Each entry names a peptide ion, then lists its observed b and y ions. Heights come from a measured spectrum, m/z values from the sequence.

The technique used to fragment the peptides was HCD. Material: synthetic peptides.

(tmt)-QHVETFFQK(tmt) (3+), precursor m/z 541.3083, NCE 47
120.081 48 imm F
248.147 24 b2^2+
297.682 10 b3^2+
358.229 65 b1
362.203 14 b4^2+
376.276 36 y1
412.727 3 b5^2+
495.288 100 b2
504.334 22 y2
594.356 11 b3
651.403 16 y3
723.399 8 b4
798.471 4 y4
824.446 3 b5
899.519 2 y5

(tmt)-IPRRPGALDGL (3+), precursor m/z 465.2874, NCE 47
132.102 100 y1
189.123 38 y2
298.708 13 b3^2+
304.150 2 y3
343.254 100 b1
376.758 8 b4^2+
425.285 8 b5^2+
440.307 2 b2
453.795 34 b6^2+
489.314 23 b7^2+
526.304 5 y10^2+
545.856 11 b8^2+
596.408 8 b3
603.369 8 b9^2+
642.346 1 y7
906.583 2 b6

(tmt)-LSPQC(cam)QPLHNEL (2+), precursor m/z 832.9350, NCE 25
343.254 12 b1
430.286 25 b2
512.246 50 y4
645.845 75 b9^2+
702.866 62 b10^2+
722.383 38 y6
767.388 100 b11^2+
815.428 12 b5
943.487 62 b6
1153.624 50 b8

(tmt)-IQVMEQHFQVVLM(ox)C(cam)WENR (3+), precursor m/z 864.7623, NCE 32
175.119 9 y1
289.162 19 y2
343.254 11 b1
418.204 6 y3
471.313 8 b2
548.295 99 b7^2+
570.381 22 b3
604.284 7 y4
621.829 54 b8^2+
685.858 100 b9^2+
701.422 23 b4
735.392 65 b10^2+
764.314 16 y5
784.926 31 b11^2+
817.882 8 y12^2+
830.464 37 b5
841.469 13 b12^2+
911.350 15 y6
914.986 3 b13^2+
958.523 75 b6
1024.434 20 y7
1095.582 8 b7
1123.502 19 y8
1125.516 3 y17^2+
1222.571 12 y9
1350.629 13 y10
1497.698 7 y11